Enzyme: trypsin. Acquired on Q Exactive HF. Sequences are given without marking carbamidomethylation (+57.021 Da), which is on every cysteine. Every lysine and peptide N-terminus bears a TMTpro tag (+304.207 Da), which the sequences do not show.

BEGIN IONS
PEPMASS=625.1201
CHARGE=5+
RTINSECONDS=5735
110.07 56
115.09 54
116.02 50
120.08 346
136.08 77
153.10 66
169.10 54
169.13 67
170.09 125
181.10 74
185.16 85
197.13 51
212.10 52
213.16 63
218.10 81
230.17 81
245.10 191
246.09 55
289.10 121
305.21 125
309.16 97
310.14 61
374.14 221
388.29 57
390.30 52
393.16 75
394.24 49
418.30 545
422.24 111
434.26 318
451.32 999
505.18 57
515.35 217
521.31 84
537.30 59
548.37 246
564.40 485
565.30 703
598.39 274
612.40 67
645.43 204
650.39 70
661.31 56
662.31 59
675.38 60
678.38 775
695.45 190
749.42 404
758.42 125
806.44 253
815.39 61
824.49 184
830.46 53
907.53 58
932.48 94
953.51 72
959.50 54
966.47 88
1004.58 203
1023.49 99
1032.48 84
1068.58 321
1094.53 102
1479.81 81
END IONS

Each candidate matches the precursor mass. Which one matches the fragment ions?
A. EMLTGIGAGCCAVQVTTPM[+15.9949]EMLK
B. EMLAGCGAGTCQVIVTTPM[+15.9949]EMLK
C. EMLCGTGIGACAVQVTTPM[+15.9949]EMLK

B (EMLAGCGAGTCQVIVTTPM[+15.9949]EMLK).

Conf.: secure, 99%
Annotation: int(VI-CO) 185.16, int(VI) 213.16, int(PM[+15.9949]) 245.10, int(CQ) 289.10, cleaved tag 305.21, int(PM[+15.9949]E) 374.14, b1 434.26, y1 451.32, int(PM[+15.9949]EM) 505.18, a2 537.30, y2 564.40, b2 565.30, a3 650.39, b3 678.38, y3 695.45, b4 749.42, b5 806.44, y4 824.49, y5-CH4SO 907.53, y5-H2O 953.51, b6 966.47, y6-CH4SO 1004.58, b7 1023.49, y6 1068.58, b8 1094.53